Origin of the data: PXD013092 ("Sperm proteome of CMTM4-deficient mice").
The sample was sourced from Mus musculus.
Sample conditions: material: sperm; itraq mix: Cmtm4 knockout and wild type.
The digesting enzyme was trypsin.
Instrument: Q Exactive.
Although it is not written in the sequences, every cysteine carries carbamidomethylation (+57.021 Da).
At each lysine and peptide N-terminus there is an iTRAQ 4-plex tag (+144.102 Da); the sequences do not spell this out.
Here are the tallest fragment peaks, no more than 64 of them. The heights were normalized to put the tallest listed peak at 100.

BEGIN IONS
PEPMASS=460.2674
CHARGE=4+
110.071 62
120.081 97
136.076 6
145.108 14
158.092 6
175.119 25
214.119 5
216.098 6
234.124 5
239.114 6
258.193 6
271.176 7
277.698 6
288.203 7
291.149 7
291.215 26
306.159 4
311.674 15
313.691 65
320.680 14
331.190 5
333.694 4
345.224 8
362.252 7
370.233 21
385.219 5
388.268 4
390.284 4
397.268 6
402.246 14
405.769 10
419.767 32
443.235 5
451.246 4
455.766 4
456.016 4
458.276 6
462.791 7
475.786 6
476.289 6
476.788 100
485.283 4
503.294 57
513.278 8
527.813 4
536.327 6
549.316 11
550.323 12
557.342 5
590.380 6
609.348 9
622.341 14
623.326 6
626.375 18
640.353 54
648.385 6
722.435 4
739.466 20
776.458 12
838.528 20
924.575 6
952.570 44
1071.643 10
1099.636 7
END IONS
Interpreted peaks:
immonium H 110.071
immonium F 120.081
intact tag 145.108
y1-NH3 158.092
y1 175.119
internal VN 214.119
internal TN 216.098
internal HT 239.114
b1 258.193
y2-NH3 271.176
y2 288.203
y5-H2O 2+ 311.674
b4 2+ 313.691
y5 2+ 320.680
b5 2+ 370.233
y3-NH3 385.219
b2-NH3 397.268
y3 402.246
b6 2+ 419.767
parent-H2O 4+ 455.766
parent-NH3 4+ 456.016
b7 2+ 476.788
y4-H2O 485.283
y4 503.294
b8 2+ 550.323
b4-NH3 609.348
y5-H2O 622.341
y5-NH3 623.326
b4 626.375
y5 640.353
b5-NH3 722.435
b6 838.528
a7 924.575
b7 952.570
a8 1071.643
b8 1099.636
Putative peptide: IRPDIVNFVHTNLR (confident)
Molecular formula: C80[13C]3H136N25[15N]O21; Monoisotopic mass: 1837.0444 Da; Protein match: Large ribosomal subunit protein uL4 (Rpl4, Q9D8E6); Species: Mus musculus; Neutral mass: 1837.040 Da; Cleavage: one end was not made by the enzyme; Order not fixed by the main ion series: R2-D4